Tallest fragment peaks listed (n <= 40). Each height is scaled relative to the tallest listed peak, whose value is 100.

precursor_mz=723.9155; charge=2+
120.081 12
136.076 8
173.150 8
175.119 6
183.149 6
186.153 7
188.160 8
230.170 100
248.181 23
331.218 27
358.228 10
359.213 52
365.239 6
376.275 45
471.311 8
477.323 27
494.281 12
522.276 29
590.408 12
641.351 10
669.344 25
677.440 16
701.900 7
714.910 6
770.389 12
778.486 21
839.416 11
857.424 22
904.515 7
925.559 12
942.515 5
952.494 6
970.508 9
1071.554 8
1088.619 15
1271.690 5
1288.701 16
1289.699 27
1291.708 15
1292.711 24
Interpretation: [+229.1629]-EYFTSLTK[+229.1629]
Confidence: near certain, 99%
PTMs: a TMT 6/10/11-plex tag on the N-terminus and a TMT 6/10/11-plex tag on K8
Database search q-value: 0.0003
Stretches of unproven order: none
Explained peaks: cleaved tag 230.17, b1 359.21, y1 376.28, b2 522.28, y2 477.32, a1 331.22, b3 669.34, b5 857.42, y5 778.49, y4 677.44, y7 1088.62, y6 925.56, imm. F 120.08, b4 770.39, a2 494.28, y3 590.41, b5-H2O 839.42, a3 641.35, b6 970.51, b7 1071.55, imm. Y 136.08, b6-H2O 952.49, parent-H2O 2+ 714.91, a6 942.52

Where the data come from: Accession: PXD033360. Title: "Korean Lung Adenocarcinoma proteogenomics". Taxon: Homo sapiens. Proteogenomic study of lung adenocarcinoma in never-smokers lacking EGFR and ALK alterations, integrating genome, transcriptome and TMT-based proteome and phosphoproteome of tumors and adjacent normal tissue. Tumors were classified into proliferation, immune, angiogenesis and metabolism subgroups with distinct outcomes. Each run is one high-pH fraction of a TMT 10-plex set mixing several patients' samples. The sample: material: lung tissue; clinical group: never-smoker lung adenocarcinoma without EGFR or ALK alteration; extract: tryptic peptides, high-pH reversed-phase fraction, global proteome; fraction: 12. Proteins were cut into peptides with trypsin. Instrument and fragmentation method: Q Exactive, HCD.